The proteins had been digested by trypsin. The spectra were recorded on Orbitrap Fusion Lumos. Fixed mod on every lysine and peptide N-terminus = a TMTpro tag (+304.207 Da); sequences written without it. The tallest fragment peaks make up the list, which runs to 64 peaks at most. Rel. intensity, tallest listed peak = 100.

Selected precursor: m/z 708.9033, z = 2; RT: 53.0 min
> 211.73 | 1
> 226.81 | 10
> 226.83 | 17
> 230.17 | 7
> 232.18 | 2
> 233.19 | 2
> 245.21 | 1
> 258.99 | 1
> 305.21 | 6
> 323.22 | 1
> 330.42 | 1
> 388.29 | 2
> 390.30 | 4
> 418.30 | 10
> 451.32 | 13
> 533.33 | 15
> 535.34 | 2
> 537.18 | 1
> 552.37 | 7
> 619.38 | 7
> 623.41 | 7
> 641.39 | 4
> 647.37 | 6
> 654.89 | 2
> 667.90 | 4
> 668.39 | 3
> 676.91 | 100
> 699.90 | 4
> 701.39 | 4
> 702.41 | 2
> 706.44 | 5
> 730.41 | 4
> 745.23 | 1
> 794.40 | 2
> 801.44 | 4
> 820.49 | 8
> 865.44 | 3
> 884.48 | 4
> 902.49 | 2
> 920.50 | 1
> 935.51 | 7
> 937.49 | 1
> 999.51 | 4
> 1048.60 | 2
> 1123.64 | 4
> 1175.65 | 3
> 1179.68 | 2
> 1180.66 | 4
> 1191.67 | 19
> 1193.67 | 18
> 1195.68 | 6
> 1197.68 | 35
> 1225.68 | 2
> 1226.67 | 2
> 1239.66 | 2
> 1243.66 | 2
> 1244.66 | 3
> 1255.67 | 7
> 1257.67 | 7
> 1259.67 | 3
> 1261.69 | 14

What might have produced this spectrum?
LDNM[Oxidation]ATK
Conf.: confident, 99%

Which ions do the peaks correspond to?
305.21 -> tag ion, 390.30 -> a1, 418.30 -> b1, 451.32 -> y1, 533.33 -> b2, 535.34 -> y2-NH3, 552.37 -> y2, 619.38 -> a3, 623.41 -> y3, 647.37 -> b3, 676.91 -> prec-CH4SO^2, 699.90 -> prec-H2O^2, 706.44 -> y4-CH4SO, 730.41 -> b4-CH4SO, 794.40 -> b4, 801.44 -> b5-CH4SO, 820.49 -> y5-CH4SO, 865.44 -> b5, 884.48 -> y5, 902.49 -> b6-CH4SO, 935.51 -> y6-CH4SO, 999.51 -> y6

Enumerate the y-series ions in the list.
y1, y2, y3, y5 and y6.

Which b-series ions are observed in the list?
b1, b2, b3, b4 and b5.

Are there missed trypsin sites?
Missed sites: 0.

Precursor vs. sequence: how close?
The computed m/z is 708.9042; the error is therefore -1.3 ppm.